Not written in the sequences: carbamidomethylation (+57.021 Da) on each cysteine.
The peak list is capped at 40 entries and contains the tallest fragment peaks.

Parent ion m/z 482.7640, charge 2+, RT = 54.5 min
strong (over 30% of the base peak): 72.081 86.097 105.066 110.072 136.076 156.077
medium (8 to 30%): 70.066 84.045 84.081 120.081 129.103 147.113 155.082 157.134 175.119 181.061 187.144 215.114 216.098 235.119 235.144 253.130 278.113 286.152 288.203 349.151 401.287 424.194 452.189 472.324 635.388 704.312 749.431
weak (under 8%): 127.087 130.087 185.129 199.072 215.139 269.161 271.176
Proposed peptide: SQNYALIR
Reliability: firm, 99%
Modifications: none
Calculated mass: 963.5138 Da
Bond coverage: 6 of 7
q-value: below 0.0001
Labelled peaks: 175.119 [y1+], 288.203 [y2+], 401.287 [y3+], 472.324 [y4+], 635.388 [y5+], 749.431 [y6+], 216.098 [b2+], 271.176 [y2-NH3+], 199.072 [b2-NH3+], 349.151 [internal NYA], 84.045 [imm Q-NH3], 86.097 [imm L/I], 136.076 [imm Y]

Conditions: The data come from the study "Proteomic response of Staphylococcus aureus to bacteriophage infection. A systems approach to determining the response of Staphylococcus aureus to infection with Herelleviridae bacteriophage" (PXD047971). The sample material stems from Staphylococcus aureus. Cells were lysed with lysostaphin and deoxycholate, reduced with TCEP, alkylated with chloroacetamide, precipitated with chloroform-methanol, digested with trypsin and desalted on C18. Analysis was by nanoLC reversed-phase C18 on a Q Exactive HF-X with nano-ESI. Sample conditions: strain: SA191REV (sequence type 239); material: cells; medium: LB. Enzyme: trypsin.